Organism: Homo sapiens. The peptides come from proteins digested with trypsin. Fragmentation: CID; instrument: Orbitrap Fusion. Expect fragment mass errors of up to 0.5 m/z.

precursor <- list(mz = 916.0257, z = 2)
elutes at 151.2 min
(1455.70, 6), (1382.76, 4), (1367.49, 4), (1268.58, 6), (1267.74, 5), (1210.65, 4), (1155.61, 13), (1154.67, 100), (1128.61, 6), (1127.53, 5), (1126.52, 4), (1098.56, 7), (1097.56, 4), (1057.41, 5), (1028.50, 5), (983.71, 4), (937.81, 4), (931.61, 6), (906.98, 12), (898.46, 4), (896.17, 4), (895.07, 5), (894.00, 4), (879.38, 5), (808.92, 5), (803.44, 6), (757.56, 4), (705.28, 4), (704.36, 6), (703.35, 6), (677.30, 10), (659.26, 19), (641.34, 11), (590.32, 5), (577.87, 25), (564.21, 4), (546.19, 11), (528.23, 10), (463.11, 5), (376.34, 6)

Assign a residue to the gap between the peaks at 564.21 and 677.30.
That is a gap of 113.09, so it matches leucine or isoleucine (L/I) (residue mass 113.08).

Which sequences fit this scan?
TISFDIPPQEILTK(tmt), confident

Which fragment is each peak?
y8 at 1154.67 | y8^2+ at 577.87 | b6-18 at 659.26 | y8 iso1 at 1155.61 | precursor-18^2+ at 906.98 | b5-18 at 546.19 | b6 at 677.30 | b13 at 1455.70 | b10 at 1128.61 | y1 at 376.34 | y4 at 703.35 | y9 at 1267.74 | y12^2+ at 808.92 | y3 at 590.32 | b5 at 564.21 | y10 at 1382.76

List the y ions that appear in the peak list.
y1, y3, y4, y8, y9, y10 and y12.

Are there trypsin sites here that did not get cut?
Missed sites: 0.